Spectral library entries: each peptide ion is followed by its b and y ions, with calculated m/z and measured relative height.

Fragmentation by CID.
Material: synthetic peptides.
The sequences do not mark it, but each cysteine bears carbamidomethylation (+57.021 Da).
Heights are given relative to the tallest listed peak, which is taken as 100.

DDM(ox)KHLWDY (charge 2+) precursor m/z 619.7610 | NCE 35
182.081 / 2 (y1), 231.061 / 2 (b2), 297.108 / 11 (y2), 322.129 / 1 (b5++),
367.169 / 1 (y5++), 378.097 / 5 (b3), 431.216 / 1 (y6++), 471.711 / 21 (b7++),
483.187 / 12 (y3), 504.734 / 32 (y7++), 506.192 / 5 (b4), 529.224 / 100 (b8++),
562.247 / 22 (y8++), 596.271 / 4 (y4), 643.250 / 1 (b5), 733.330 / 6 (y5),
756.334 / 27 (b6), 861.425 / 5 (y6), 942.414 / 15 (b7), 1008.461 / 1 (y7),
1057.441 / 4 (b8), 1123.488 / 1 (y8)

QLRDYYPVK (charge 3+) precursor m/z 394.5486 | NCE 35
147.113 / 13 (y1), 172.121 / 11 (y3++), 199.629 / 2 (b3++), 242.150 / 1 (b2),
246.181 / 2 (y2), 253.652 / 4 (y4++), 257.143 / 2 (b4++), 335.184 / 2 (y5++),
338.674 / 4 (b5++), 343.234 / 100 (y3), 392.697 / 1 (y6++), 398.251 / 3 (b3),
420.206 / 6 (b6++), 468.732 / 6 (b7++), 470.748 / 9 (y7++), 506.297 / 11 (y4),
513.278 / 1 (b4), 518.267 / 12 (b8++), 527.290 / 8 (y8++), 669.361 / 7 (y5),
676.341 / 3 (b5), 784.388 / 1 (y6), 839.405 / 2 (b6)

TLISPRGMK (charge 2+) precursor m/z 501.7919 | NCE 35
147.113 / 2 (y1), 215.139 / 44 (b2), 246.142 / 1 (y4++), 278.153 / 1 (y2),
294.668 / 4 (y5++), 328.223 / 9 (b3), 334.708 / 1 (b6++), 335.175 / 2 (y3),
338.184 / 4 (y6++), 363.219 / 1 (b7++), 394.726 / 96 (y7++), 415.255 / 5 (b4),
428.739 / 4 (b8++), 451.268 / 16 (y8++), 491.276 / 1 (y4), 512.308 / 1 (b5),
588.329 / 30 (y5), 668.409 / 2 (b6), 675.361 / 91 (y6), 725.430 / 1 (b7),
788.445 / 100 (y7), 856.471 / 13 (b8), 901.529 / 1 (y8)

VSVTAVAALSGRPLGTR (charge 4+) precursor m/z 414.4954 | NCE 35
167.098 / 1 (y3++), 175.119 / 2 (y1), 187.108 / 4 (b2), 252.821 / 1 (y7+++),
272.166 / 2 (y5++), 276.167 / 1 (y2), 281.831 / 1 (y8+++), 286.176 / 2 (b3),
319.526 / 18 (y9+++), 333.188 / 1 (y3), 343.205 / 21 (y10+++), 350.217 / 34 (y6++),
366.884 / 16 (y11+++), 378.727 / 65 (y7++), 387.224 / 10 (b4), 399.907 / 5 (y12+++),
422.243 / 100 (y8++), 423.586 / 10 (y13+++), 446.272 / 1 (y4), 457.269 / 3 (y14+++),
458.261 / 5 (b5), 478.785 / 52 (y9++), 490.291 / 21 (y15+++), 514.304 / 22 (y10++),
519.302 / 2 (y16+++), 543.325 / 2 (y5), 549.823 / 11 (y11++), 556.825 / 1 (b12++),
557.329 / 8 (b6), 599.357 / 3 (y12++), 605.351 / 1 (b13++), 628.366 / 14 (b7),
634.875 / 2 (y13++), 685.399 / 1 (y14++), 690.404 / 1 (b15++), 699.404 / 18 (b8),
699.426 / 18 (y6), 756.448 / 1 (y7), 812.488 / 2 (b9)

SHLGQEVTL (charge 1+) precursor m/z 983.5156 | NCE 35
338.182 / 4 (b3), 395.204 / 1 (b4), 461.261 / 1 (y4), 523.262 / 11 (b5),
589.319 / 1 (y5), 646.341 / 2 (y6), 652.305 / 27 (b6), 751.373 / 100 (b7),
759.425 / 13 (y7), 852.421 / 49 (b8), 896.484 / 3 (y8)

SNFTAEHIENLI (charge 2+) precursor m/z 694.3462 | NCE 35
202.082 / 1 (b2), 245.186 / 4 (y2), 349.151 / 2 (b3), 359.229 / 4 (y3),
434.232 / 1 (y7++), 450.198 / 2 (b4), 450.714 / 1 (b8++), 488.271 / 2 (y4),
515.235 / 1 (b9++), 520.275 / 1 (y9++), 521.235 / 2 (b5), 572.257 / 27 (b10++),
593.809 / 4 (y10++), 601.356 / 2 (y5), 628.799 / 100 (b11++), 650.278 / 5 (b6),
738.414 / 3 (y6), 787.337 / 1 (b7), 867.457 / 3 (y7), 900.421 / 7 (b8),
938.494 / 4 (y8), 1029.464 / 22 (b9), 1039.542 / 7 (y9), 1143.506 / 18 (b10),
1186.610 / 3 (y10), 1256.591 / 5 (b11)

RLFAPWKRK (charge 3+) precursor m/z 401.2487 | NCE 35
147.113 / 4 (y1), 152.111 / 1 (y2++), 209.134 / 1 (b3++), 216.158 / 2 (y3++),
270.192 / 5 (b2), 293.179 / 2 (b5++), 303.214 / 15 (y2), 309.198 / 1 (y4++),
357.724 / 53 (y5++), 386.219 / 5 (b6++), 417.261 / 24 (b3), 431.309 / 36 (y3),
450.266 / 1 (b7++), 466.777 / 2 (y7++), 488.298 / 100 (b4), 523.319 / 4 (y8++),
528.317 / 6 (b8++), 585.351 / 4 (b5), 617.388 / 26 (y4), 714.441 / 13 (y5),
771.430 / 5 (b6), 785.478 / 1 (y6), 899.525 / 2 (b7), 932.547 / 1 (y7),
1045.630 / 1 (y8)

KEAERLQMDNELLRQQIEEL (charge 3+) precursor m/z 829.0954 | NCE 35
258.145 / 1 (b2), 261.145 / 1 (y2), 329.182 / 1 (b3), 364.208 / 1 (b6++),
390.187 / 1 (y3), 428.238 / 1 (b7++), 458.225 / 1 (b4), 458.248 / 1 (y7++),
493.758 / 1 (b8++), 503.271 / 1 (y4), 514.790 / 1 (y8++), 551.271 / 8 (b9++),
571.332 / 1 (y9++), 608.293 / 1 (b10++), 614.326 / 1 (b5), 631.330 / 1 (y5),
672.814 / 5 (b11++), 727.410 / 1 (b6), 729.356 / 6 (b12++), 750.389 / 1 (y12++),
759.388 / 1 (y6), 785.898 / 100 (b13++), 815.909 / 1 (y13++), 855.468 / 1 (b7),
863.949 / 9 (b14++), 879.938 / 1 (y14++), 915.489 / 5 (y7), 927.978 / 7 (b15++),
986.509 / 1 (b8), 992.007 / 20 (b16++), 1014.531 / 2 (y16++), 1028.573 / 3 (y8),
1048.549 / 43 (b17++), 1079.052 / 1 (y17++), 1101.536 / 2 (b9), 1113.071 / 45 (b18++),
1114.571 / 24 (y18++), 1141.658 / 2 (y9), 1177.592 / 14 (b19++), 1179.092 / 14 (y19++),
1215.579 / 1 (b10), 1270.700 / 1 (y10), 1344.621 / 1 (b11), 1384.743 / 3 (y11),
1457.705 / 1 (b12), 1499.770 / 1 (y12), 1570.789 / 1 (b13), 1630.811 / 1 (y13),
1871.953 / 1 (y15)

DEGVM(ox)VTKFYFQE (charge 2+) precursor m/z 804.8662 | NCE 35
245.077 / 3 (b2), 276.119 / 27 (y2), 302.098 / 7 (b3), 401.167 / 11 (b4),
423.187 / 25 (y3), 431.211 / 1 (y6++), 481.735 / 1 (y7++), 512.244 / 3 (b9++),
531.269 / 3 (y8++), 548.202 / 10 (b5), 586.251 / 23 (y4), 593.776 / 8 (b10++),
604.786 / 2 (y9++), 647.271 / 22 (b6), 667.310 / 14 (b11++), 682.831 / 7 (y11++),
731.340 / 100 (b12++), 733.319 / 25 (y5), 747.353 / 5 (y12++), 748.318 / 26 (b7),
861.414 / 24 (y6), 876.413 / 24 (b8), 962.462 / 35 (y7), 1023.482 / 30 (b9),
1061.530 / 26 (y8), 1186.545 / 86 (b10), 1208.566 / 32 (y9), 1307.634 / 1 (y10),
1333.613 / 61 (b11), 1364.656 / 3 (y11), 1461.672 / 2 (b12)

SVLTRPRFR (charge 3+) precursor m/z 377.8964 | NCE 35
175.119 / 4 (y1), 187.108 / 15 (b2), 239.648 / 1 (y3++), 288.174 / 9 (y4++),
300.192 / 1 (b3), 322.187 / 3 (y2), 327.700 / 1 (b6++), 366.225 / 9 (y5++),
401.239 / 1 (b4), 405.751 / 5 (b7++), 416.749 / 15 (y6++), 473.291 / 100 (y7++),
479.285 / 1 (b8++), 522.825 / 8 (y8++), 557.341 / 5 (b5), 575.341 / 3 (y4),
654.393 / 1 (b6), 810.494 / 1 (b7)

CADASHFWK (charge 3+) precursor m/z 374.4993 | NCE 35
147.113 / 4 (y1), 167.100 / 1 (y2++), 232.075 / 9 (b2), 309.163 / 11 (y4++),
321.619 / 13 (b6++), 333.192 / 4 (y2), 347.102 / 8 (b3), 352.679 / 13 (y5++),
388.198 / 35 (y6++), 395.153 / 2 (b7++), 418.139 / 2 (b4), 445.711 / 100 (y7++),
480.261 / 17 (y3), 481.230 / 42 (y8++), 488.193 / 7 (b8++), 505.171 / 3 (b5),
617.319 / 3 (y4), 642.230 / 1 (b6), 704.352 / 3 (y5), 775.389 / 1 (y6),
789.298 / 1 (b7), 890.416 / 1 (y7)